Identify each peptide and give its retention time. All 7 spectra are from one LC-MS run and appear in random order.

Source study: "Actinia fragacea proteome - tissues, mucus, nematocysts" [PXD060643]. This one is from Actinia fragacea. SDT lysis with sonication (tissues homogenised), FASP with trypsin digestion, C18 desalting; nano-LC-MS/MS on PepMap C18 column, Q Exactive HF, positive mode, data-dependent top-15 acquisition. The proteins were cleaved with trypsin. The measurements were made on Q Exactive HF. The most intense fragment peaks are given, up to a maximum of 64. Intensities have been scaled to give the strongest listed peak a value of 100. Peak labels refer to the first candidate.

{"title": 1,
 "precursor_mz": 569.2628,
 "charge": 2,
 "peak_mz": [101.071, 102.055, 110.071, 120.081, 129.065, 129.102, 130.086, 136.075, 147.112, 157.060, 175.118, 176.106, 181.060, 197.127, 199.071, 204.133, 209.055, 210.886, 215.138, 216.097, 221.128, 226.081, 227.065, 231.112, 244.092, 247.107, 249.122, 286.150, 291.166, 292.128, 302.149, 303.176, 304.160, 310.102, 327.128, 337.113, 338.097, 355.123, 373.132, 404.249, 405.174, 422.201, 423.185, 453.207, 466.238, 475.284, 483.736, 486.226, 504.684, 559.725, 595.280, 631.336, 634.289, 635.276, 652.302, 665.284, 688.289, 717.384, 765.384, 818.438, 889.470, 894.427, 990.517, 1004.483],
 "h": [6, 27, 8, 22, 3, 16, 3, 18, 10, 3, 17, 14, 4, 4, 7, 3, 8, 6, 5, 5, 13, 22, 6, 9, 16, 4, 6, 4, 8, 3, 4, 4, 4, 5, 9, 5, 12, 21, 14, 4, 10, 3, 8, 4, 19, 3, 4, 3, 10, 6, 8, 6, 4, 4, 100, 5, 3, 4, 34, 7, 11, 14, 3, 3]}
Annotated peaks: 175.118 y1+ +R | 303.176 y2+ +Q | 466.238 y3+ +Y | 595.280 y4+ +E | 652.302 y5+ +G | 765.384 y6+ +I | 894.427 y7+ +E | 244.092 b2+ +EN | 373.132 b3+ +E | 286.150 y2-NH3+ | 634.289 y5-H2O+ | 635.276 y5-NH3+ | 226.081 b2-H2O+ | 227.065 b2-NH3+ | 355.123 b3-H2O+ | 102.055 a1+ | 216.097 a2+ | 292.128 YQ internal | 101.071 immonium Q | 136.075 immonium Y
Potential peptides:
#1 ENEIGEYQR	almost certain
Eluted at 19.3 min

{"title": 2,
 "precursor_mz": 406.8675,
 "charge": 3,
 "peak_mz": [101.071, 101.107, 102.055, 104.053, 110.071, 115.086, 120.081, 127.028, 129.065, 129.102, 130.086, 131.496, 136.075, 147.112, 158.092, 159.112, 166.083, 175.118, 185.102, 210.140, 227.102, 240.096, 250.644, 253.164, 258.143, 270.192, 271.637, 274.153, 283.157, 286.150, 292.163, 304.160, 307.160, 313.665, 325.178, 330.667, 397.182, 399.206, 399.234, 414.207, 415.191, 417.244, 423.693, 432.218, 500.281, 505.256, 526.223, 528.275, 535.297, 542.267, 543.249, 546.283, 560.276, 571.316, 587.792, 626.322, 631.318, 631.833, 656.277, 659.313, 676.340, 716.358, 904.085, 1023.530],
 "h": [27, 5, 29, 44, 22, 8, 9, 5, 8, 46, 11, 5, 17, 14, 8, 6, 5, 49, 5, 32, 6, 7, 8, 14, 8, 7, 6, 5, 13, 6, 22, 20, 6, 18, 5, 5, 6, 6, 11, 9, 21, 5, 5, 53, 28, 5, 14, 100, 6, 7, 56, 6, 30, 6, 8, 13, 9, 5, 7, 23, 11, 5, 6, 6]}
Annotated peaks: 175.118 y1+ +R | 304.160 y2+ +E | 432.218 y3+ +Q | 560.276 y4+ +Q | 270.192 b2+ +LR | 399.234 b3+ +E | 528.275 b4+ +E | 659.313 b5+ +M | 158.092 y1-NH3+ | 286.150 y2-H2O+ | 414.207 y3-H2O+ | 415.191 y3-NH3+ | 542.267 y4-H2O+ | 543.249 y4-NH3+ | 271.637 y4-H2O++ | 253.164 b2-NH3+ | 500.281 a4+ | 631.318 a5+ | 101.071 immonium Q | 102.055 immonium E | 104.053 immonium M
Potential peptides:
#1 LREEMQQER	almost certain
Eluted at 9.7 min

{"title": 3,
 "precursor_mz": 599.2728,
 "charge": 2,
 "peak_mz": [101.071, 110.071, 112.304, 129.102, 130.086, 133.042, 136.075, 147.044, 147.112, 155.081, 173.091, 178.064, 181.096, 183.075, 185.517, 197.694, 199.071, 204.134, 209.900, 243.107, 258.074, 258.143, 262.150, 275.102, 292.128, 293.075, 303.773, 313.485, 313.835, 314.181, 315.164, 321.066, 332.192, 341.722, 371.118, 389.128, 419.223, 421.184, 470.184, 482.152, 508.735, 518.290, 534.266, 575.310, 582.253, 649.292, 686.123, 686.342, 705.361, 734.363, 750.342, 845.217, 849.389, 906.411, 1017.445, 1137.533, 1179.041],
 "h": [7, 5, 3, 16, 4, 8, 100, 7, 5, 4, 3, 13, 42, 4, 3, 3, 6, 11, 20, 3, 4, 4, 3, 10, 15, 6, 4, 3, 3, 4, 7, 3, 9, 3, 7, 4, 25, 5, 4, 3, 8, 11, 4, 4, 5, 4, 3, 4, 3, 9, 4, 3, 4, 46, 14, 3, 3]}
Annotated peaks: 147.112 y1+ +K | 204.134 y2+ +G | 332.192 y3+ +Q | 419.223 y4+ +S | 518.290 y5+ +V | 734.363 y7+ +SE | 849.389 y8+ +D | 906.411 y9+ +G | 292.128 b2+ +YQ | 129.102 y1-H2O+ | 130.086 y1-NH3+ | 314.181 y3-H2O+ | 315.164 y3-NH3+ | 1017.445 y10-NH3+ | 508.735 y10-H2O++ | 275.102 b2-NH3+ | 389.128 GDSE internal | 101.071 immonium Q | 136.075 immonium Y
Potential peptides:
#1 YQGDSEVSQGK	almost certain
Eluted at 11.3 min

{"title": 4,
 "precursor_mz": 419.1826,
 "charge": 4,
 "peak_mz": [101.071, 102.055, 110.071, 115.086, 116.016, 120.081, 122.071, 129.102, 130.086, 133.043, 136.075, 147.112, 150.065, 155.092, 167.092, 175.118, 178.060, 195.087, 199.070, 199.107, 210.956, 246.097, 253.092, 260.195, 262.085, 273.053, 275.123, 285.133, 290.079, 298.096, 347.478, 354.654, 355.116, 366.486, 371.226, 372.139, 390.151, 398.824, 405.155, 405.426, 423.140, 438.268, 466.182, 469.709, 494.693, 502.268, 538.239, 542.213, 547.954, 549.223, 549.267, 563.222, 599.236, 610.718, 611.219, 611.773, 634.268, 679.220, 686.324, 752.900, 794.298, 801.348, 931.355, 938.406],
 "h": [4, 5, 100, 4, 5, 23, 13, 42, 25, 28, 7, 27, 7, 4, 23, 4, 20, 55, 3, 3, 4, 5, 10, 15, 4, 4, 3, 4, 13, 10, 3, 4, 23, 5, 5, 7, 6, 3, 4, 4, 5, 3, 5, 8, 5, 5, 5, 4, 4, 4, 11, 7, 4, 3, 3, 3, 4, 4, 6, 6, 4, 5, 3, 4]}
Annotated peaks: 147.112 y1+ +K | 260.195 y2+ +L | 549.267 y4+ +C[+57.0215]E | 686.324 y5+ +H | 801.348 y6+ +D | 938.406 y7+ +H | 469.709 y7++ | 538.239 y8++ +H | 611.773 y9++ +F | 195.087 b2+ +GH | 355.116 b3+ +C[+57.0215] | 178.060 b3++ | 599.236 b5+ +PF | 494.693 b8++ +HHD | 563.222 b9++ +H | 129.102 y1-H2O+ | 130.086 y1-NH3+ | 371.226 y3-H2O+ | 167.092 a2+ | 253.092 HD internal | 262.085 C[+57.0215]E-CO internal | 275.123 HH internal | 285.133 FH internal | 290.079 C[+57.0215]E internal | 298.096 HC[+57.0215] internal | 390.151 HHD internal | 405.155 C[+57.0215]PF internal | 542.213 HC[+57.0215]PF internal | 634.268 PFHHD internal | 102.055 immonium E | 110.071 immonium H | 120.081 immonium F | 133.043 immonium C(cam)
Potential peptides:
#1 GHC[+57.0215]PFHHDHC[+57.0215]ELK	almost certain
Eluted at 11.6 min

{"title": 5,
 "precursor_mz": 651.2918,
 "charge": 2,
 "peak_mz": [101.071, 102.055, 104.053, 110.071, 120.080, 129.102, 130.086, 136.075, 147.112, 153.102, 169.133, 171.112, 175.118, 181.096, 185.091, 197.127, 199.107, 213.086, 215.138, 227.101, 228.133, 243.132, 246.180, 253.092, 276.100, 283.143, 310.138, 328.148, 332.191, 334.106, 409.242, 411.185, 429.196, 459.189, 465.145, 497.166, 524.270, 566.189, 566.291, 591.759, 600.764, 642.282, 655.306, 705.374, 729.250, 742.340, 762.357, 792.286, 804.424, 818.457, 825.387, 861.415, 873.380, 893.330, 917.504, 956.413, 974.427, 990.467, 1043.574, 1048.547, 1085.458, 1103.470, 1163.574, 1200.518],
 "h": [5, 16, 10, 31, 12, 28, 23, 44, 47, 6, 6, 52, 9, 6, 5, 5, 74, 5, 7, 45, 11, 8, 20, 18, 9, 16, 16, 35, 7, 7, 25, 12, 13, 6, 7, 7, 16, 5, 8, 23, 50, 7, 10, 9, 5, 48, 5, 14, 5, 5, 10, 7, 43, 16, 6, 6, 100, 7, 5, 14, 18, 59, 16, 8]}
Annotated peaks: 147.112 y1+ +K | 246.180 y2+ +V | 409.242 y3+ +Y | 524.270 y4+ +D | 655.306 y5+ +M | 742.340 y6+ +S | 873.380 y7+ +M | 974.427 y8+ +T | 1103.470 y9+ +E | 1200.518 y10+ +P | 600.764 y10++ | 199.107 b2+ +TP | 328.148 b3+ +E | 429.196 b4+ +T | 893.330 b8+ | 129.102 y1-H2O+ | 130.086 y1-NH3+ | 956.413 y8-H2O+ | 1085.458 y9-H2O+ | 591.759 y10-H2O++ | 181.096 b2-H2O+ | 310.138 b3-H2O+ | 411.185 b4-H2O+ | 171.112 a2+ | 642.282 precursor-H2O++ | 227.101 PE internal | 334.106 SMD internal | 459.189 PETM internal | 465.145 MSMD internal | 497.166 SMDY internal | 102.055 immonium E | 104.053 immonium M | 136.075 immonium Y
Potential peptides:
#1 TPETMSMDYVK	almost certain
Eluted at 36.1 min

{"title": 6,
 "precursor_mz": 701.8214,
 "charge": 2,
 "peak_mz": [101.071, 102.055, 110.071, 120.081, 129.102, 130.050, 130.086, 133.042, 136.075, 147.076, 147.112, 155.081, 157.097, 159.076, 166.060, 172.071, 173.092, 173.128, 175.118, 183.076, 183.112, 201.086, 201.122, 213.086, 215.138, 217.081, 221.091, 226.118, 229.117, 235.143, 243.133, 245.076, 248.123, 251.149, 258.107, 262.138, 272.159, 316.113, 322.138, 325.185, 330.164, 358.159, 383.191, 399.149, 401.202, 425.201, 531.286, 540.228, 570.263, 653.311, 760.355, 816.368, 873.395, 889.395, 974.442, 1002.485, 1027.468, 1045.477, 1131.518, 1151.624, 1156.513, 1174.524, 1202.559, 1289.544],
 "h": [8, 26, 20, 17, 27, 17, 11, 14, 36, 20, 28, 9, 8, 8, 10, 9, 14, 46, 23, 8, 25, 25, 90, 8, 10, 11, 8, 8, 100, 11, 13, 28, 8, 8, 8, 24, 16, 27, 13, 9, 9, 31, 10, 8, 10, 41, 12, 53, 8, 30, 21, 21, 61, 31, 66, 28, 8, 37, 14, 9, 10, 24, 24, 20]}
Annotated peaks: 147.112 y1+ +K | 262.138 y2+ +D | 425.201 y3+ +Y | 540.228 y4+ +D | 653.311 y5+ +I | 816.368 y6+ +Y | 873.395 y7+ +G | 974.442 y8+ +T | 1045.477 y9+ +A | 1174.524 y10+ +E | 1289.544 y11+ +N[+0.9840] | 229.117 b2+ +LN[+0.9840] | 358.159 b3+ +E | 129.102 y1-H2O+ | 130.086 y1-NH3+ | 1027.468 y9-H2O+ | 1156.513 y10-H2O+ | 201.122 a2+ | 330.164 a3+ | 155.081 AT-H2O internal | 159.076 TG internal | 173.092 AT internal | 183.076 EA-H2O internal | 201.086 EA internal | 217.081 N[+0.9840]E-CO internal | 221.091 GY internal | 245.076 N[+0.9840]E internal | 316.113 N[+0.9840]EA internal | 322.138 TGY internal | 102.055 immonium E | 136.075 immonium Y
Potential peptides:
#1 LN[+0.9840]EATGYIDYDK	almost certain
Eluted at 38.8 min

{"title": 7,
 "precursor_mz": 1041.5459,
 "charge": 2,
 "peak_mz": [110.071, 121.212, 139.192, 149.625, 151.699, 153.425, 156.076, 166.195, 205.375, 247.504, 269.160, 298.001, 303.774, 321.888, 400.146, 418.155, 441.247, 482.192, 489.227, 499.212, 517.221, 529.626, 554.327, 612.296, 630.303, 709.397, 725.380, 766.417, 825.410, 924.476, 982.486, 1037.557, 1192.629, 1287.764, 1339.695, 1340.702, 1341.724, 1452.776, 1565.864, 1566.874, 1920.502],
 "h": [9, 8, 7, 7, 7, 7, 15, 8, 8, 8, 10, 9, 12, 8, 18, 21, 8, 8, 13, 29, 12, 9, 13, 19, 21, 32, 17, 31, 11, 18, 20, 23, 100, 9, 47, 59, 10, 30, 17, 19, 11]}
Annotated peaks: 156.076 y1+ +H | 269.160 y2+ +I | 709.397 y6+ | 766.417 y7+ +G | 982.486 y9+ +SE | 1192.629 y11+ +PL | 1339.695 y12+ +F | 1452.776 y13+ +L | 1565.864 y14+ +L | 418.155 b5+ | 517.221 b6+ +V | 630.303 b7+ +L | 400.146 b5-H2O+ | 499.212 b6-H2O+ | 612.296 b7-H2O+ | 725.380 b8-H2O+ | 489.227 a6+ | 441.247 PPFV internal | 554.327 PPFVI internal | 110.071 immonium H | 1340.702 y12+ 13C | 1566.874 y14+ 13C
Potential peptides:
#1 SAGSDVLLFPLSEGPPFVIH	almost certain
Eluted at 76.0 min